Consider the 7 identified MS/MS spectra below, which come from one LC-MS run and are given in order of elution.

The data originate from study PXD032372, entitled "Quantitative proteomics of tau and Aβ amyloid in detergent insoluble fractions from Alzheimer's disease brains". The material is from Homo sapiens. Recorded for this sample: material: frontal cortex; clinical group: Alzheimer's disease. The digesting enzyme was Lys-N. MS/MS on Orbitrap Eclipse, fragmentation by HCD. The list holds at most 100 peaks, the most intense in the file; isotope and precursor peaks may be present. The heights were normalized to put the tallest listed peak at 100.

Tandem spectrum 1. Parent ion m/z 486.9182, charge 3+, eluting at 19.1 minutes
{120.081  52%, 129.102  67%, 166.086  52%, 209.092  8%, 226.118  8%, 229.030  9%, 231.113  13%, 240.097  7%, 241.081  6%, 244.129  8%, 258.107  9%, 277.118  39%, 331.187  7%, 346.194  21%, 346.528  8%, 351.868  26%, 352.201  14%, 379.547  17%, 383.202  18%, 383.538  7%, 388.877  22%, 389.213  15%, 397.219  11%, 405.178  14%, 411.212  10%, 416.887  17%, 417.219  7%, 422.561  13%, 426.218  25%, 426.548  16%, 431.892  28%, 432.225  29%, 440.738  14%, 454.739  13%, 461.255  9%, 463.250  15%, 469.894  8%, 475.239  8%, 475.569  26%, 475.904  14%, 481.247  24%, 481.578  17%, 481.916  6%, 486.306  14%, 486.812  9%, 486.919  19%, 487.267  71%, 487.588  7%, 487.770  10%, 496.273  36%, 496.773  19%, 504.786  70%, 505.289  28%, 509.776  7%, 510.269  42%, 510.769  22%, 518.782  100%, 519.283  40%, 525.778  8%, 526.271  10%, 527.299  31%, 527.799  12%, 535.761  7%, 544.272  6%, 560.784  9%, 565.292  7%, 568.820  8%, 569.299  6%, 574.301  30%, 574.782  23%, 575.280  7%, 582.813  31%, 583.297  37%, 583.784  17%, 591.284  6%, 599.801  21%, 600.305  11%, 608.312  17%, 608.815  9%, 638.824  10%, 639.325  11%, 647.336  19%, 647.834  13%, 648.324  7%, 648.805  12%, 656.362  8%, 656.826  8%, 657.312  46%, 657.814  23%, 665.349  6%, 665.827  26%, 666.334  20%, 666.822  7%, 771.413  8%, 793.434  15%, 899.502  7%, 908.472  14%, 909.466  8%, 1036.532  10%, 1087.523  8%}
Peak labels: 120.081 F immonium; 166.086 y1; 226.118 b2-H2O; 244.129 b2; 277.118 y2-H2O; 405.178 y3-H2O; 481.247 precursor-NH3 3+; 481.578 precursor-NH3 3+ isotope; 481.916 precursor-NH3 3+ 2nd isotope; 486.919 precursor 3+; 509.776 b9-H2O 2+; 510.269 b9-NH3 2+; 510.769 b9-NH3 2+ isotope; 518.782 b9 2+; 519.283 b9 2+ isotope; 544.272 y9 2+; 574.301 b10-NH3 2+; 582.813 b10 2+; 599.801 y10-NH3 2+; 600.305 y10-NH3 2+ isotope; 608.312 y10 2+; 608.815 y10 2+ isotope; 638.824 b11-NH3 2+; 639.325 b11-NH3 2+ isotope; 647.336 b11 2+; 647.834 b11 2+ isotope; 656.826 y11-H2O 2+; 657.312 y11-NH3 2+; 657.814 y11-NH3 2+ isotope; 665.827 y11 2+; 666.334 y11 2+ isotope; 899.502 b8; 1087.523 y9
Possible identities:
#1 KDKSGRLNHQEF	firm, 99%
Formula: C62H99N21O20 | Organism: Homo sapiens | Precursor neutral mass: 1457.733 Da | Order not fixed by the main ion series: S4-N8

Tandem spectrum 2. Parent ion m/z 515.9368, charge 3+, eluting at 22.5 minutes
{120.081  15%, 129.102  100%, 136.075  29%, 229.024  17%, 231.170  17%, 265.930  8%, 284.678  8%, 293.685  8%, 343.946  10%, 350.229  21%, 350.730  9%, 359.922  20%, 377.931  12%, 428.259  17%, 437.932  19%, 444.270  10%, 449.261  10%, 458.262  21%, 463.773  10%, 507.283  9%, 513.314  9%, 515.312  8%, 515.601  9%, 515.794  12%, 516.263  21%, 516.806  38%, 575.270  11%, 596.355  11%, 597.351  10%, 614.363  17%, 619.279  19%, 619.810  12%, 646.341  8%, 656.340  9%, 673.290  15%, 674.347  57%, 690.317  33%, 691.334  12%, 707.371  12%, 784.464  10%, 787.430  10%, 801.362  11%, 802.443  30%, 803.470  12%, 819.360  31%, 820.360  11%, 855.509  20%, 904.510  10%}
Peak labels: 513.314 b4; 596.355 b5-H2O; 614.363 b5; 619.279 y5; 673.290 y6-NH3; 690.317 y6; 707.371 b12 2+; 819.360 y7; 820.360 y7 isotope
Possible identities:
#1 KRDITLEASRENN	firm, 99%
Formula: C62H108N22O24 | Organism: Homo sapiens | Precursor neutral mass: 1544.789 Da | Order not fixed by the main ion series: K1-I4, S9-N12

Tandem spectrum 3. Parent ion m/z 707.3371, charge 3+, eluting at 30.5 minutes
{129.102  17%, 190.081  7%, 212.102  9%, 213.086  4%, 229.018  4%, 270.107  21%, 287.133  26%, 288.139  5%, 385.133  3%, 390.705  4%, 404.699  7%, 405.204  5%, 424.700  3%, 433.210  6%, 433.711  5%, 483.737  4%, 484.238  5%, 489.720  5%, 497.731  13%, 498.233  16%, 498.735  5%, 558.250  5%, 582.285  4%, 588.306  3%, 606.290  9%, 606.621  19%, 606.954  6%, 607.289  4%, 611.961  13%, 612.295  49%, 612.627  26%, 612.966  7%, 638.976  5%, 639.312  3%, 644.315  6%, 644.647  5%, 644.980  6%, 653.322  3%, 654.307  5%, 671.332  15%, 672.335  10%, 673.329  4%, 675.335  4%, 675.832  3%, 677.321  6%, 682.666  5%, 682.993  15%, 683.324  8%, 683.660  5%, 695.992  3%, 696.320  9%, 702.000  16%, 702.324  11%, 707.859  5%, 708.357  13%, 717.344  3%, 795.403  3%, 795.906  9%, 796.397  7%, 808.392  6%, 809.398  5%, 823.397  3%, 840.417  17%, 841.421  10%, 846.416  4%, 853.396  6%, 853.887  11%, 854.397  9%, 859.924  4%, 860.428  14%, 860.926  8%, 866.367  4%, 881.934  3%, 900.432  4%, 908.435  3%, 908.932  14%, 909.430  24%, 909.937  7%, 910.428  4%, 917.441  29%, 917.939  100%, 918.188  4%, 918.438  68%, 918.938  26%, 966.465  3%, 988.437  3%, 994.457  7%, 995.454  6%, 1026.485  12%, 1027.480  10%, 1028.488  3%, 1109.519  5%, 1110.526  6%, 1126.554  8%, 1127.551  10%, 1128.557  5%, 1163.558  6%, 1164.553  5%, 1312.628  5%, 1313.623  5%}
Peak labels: 190.081 y2; 270.107 y3-NH3; 287.133 y3; 288.139 y3 isotope; 385.133 y4-NH3; 404.699 b7 2+; 405.204 b7 2+ isotope; 424.700 b8-NH3 2+; 433.210 b8 2+; 433.711 b8 2+ isotope; 497.731 b9 2+; 498.233 b9 2+ isotope; 498.735 b9 2+ 2nd isotope; 558.250 b5; 607.289 y16 3+; 653.322 b6-H2O; 654.307 b6-NH3; 671.332 b6; 672.335 b6 isotope; 795.403 b14 2+; 808.392 b7; 809.398 b7 isotope; 846.416 y15 2+; 859.924 b15 2+; 908.435 b16-H2O 2+; 908.932 b16-NH3 2+; 909.430 b16-NH3 2+ isotope; 909.937 b16-NH3 2+ 2nd isotope; 917.441 b16 2+; 966.465 a9; 994.457 b9; 995.454 b9 isotope; 1109.519 y10-NH3; 1110.526 y10-NH3 isotope; 1126.554 y10; 1127.551 y10 isotope; 1128.557 y10 2nd isotope; 1312.628 y12; 1313.623 y12 isotope
Possible identities:
#1 KGDQELHGEPTRIQEDPNG	firm, 99%
Formula: C87H138N28O34 | Organism: Homo sapiens | Precursor neutral mass: 2118.989 Da | Order not fixed by the main ion series: K1-D3, P10-Q14, N18-G19

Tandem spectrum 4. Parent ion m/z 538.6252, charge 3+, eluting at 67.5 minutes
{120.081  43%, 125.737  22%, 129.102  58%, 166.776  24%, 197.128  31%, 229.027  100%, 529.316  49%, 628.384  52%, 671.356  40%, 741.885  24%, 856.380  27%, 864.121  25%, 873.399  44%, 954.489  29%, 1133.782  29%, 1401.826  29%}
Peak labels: 120.081 F immonium; 197.128 int PV; 529.316 b5; 628.384 b6; 671.356 y6; 741.885 b14 2+; 856.380 y8-NH3; 873.399 y8
Possible identities:
#1 KGFPVVLDSPRDGNL	good, 90%
Formula: C72H116N20O22 | Organism: Homo sapiens | Precursor neutral mass: 1612.854 Da | Order not fixed by the main ion series: K1-V5, D8-S9, P10-N14

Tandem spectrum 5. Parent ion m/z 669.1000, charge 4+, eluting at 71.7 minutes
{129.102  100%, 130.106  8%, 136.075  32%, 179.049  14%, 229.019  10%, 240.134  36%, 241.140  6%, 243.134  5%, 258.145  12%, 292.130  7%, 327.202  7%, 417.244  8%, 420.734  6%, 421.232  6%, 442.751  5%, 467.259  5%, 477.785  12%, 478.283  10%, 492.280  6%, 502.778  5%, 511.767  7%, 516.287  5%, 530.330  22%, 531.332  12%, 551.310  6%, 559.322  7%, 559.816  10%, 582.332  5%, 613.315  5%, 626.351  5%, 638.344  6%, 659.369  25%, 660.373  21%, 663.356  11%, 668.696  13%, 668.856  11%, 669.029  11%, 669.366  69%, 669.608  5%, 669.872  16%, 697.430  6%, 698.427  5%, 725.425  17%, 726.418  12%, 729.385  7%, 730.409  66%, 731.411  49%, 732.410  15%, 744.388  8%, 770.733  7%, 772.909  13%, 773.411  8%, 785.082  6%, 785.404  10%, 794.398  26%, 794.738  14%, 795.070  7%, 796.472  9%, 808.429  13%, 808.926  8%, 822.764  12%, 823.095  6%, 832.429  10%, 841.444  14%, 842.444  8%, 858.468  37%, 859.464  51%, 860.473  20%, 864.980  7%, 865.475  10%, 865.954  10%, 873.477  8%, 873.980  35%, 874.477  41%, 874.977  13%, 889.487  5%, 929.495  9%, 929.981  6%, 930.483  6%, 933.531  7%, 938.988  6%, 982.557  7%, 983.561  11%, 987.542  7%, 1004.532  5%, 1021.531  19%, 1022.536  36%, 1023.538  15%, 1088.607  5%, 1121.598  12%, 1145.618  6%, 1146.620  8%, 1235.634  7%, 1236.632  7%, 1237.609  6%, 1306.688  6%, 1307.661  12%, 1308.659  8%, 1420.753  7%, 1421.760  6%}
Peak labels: 240.134 int ASV-H2O; 241.140 int ASV-H2O isotope; 258.145 int ASV; 613.315 b5-NH3; 729.385 y12 2+; 730.409 y6; 731.411 y6 isotope; 732.410 y6 2nd isotope; 744.388 b6; 772.909 y13 2+; 773.411 y13 2+ isotope; 808.429 y14 2+; 808.926 y14 2+ isotope; 841.444 y7-H2O; 842.444 y7-H2O isotope; 859.464 y7; 860.473 y7 isotope; 864.980 y15 2+; 865.475 y15 2+ isotope; 987.542 y8; 1022.536 y18 2+
Possible identities:
#1 KDRMVNSNLASVEELKEIDVEVR	good, 90%
Formula: C112H193N33O40S | Organism: Homo sapiens | Precursor neutral mass: 2672.371 Da | Order not fixed by the main ion series: K1-V5, S7-N8, V12-L15, I18-R23

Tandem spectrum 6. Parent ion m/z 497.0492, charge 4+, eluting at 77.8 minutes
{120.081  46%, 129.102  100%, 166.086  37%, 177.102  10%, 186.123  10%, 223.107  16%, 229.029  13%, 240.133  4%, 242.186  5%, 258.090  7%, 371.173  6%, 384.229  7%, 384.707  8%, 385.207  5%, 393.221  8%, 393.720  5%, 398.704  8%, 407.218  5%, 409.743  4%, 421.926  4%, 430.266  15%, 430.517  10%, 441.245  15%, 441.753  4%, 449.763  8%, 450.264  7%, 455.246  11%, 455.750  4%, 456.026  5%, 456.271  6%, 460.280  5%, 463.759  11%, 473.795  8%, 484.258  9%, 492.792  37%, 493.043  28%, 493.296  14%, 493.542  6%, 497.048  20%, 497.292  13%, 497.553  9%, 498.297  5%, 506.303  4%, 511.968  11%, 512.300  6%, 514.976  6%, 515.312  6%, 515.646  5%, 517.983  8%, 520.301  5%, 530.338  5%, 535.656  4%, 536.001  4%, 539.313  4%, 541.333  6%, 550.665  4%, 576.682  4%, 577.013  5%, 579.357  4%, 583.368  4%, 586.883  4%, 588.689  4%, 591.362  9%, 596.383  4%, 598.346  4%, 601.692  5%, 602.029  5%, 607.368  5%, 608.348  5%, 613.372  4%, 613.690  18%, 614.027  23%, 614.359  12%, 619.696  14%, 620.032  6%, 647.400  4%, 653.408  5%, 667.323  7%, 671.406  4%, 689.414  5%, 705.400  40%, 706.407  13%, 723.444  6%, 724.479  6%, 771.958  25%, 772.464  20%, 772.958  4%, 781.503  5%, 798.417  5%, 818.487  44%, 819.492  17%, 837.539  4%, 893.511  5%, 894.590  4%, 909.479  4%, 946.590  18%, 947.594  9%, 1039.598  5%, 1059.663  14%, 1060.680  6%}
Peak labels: 120.081 F immonium; 166.086 y1; 186.123 int GK; 223.107 y2; 240.133 b2-H2O; 242.186 int IK; 258.090 int PC(cam); 371.173 int PC(cam)I; 398.704 b7-NH3 2+; 407.218 b7 2+; 409.743 y7 2+; 455.246 b8-NH3 2+; 455.750 b8-NH3 2+ isotope; 463.759 b8 2+; 473.795 y8 2+; 484.258 int PC(cam)II; 492.792 precursor-NH3 4+; 493.043 precursor-NH3 4+ isotope; 493.296 precursor-NH3 4+ 2nd isotope; 497.048 precursor 4+; 514.976 y13 3+; 515.312 y13 3+ isotope; 515.646 y13 3+ 2nd isotope; 520.301 b9 2+; 530.338 y9 2+; 550.665 b14 3+; 576.682 y15 3+; 577.013 y15 3+ isotope; 586.883 y10 2+; 591.362 y5; 607.368 b16 3+; 619.696 y16 3+; 620.032 y16 3+ isotope; 705.400 y6; 706.407 y6 isotope; 723.444 y12 2+; 771.958 y13 2+; 772.464 y13 2+ isotope; 818.487 y7; 819.492 y7 isotope; 909.479 b8-NH3; 946.590 y8; 947.594 y8 isotope; 1039.598 b9; 1059.663 y9
Possible identities:
#1 KEGKPC(cam)IIIKLNRVLGF	firm, 99%
Formula: C91H157N25O22S | Organism: Homo sapiens | Precursor neutral mass: 1984.168 Da | Order not fixed by the main ion series: G3-K4, C6-I7, R13-V14

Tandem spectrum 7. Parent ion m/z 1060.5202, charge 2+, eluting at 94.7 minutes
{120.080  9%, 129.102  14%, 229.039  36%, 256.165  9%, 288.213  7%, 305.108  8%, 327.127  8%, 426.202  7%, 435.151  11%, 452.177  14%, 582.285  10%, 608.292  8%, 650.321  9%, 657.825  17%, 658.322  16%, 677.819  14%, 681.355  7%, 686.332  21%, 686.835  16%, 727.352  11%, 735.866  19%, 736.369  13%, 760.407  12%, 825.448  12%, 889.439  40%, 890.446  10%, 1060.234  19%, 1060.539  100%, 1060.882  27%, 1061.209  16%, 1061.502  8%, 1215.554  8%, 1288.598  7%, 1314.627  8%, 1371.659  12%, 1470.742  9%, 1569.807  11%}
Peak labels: 120.080 F immonium; 256.165 int VGV; 305.108 y3; 327.127 int PDN; 426.202 int PDNV; 435.151 y4-NH3; 452.177 y4; 582.285 int PDNVGV; 608.292 b11 2+; 650.321 y6; 657.825 b12 2+; 658.322 b12 2+ isotope; 677.819 b13-NH3 2+; 686.332 b13 2+; 686.835 b13 2+ isotope; 727.352 b14-NH3 2+; 735.866 b14 2+; 736.369 b14 2+ isotope; 760.407 b7; 825.448 b8-CH4SO; 889.439 b8; 890.446 b8 isotope; 1215.554 b11; 1314.627 b12; 1371.659 b13; 1470.742 b14; 1569.807 b15
Possible identities:
#1 KGM(ox)SLNLEPDNVGVVVFGND	good, 90%
Formula: C91H146N24O32S | Organism: Homo sapiens | Precursor neutral mass: 2119.026 Da | Order not fixed by the main ion series: K1-L7, P9-N11, G18-D20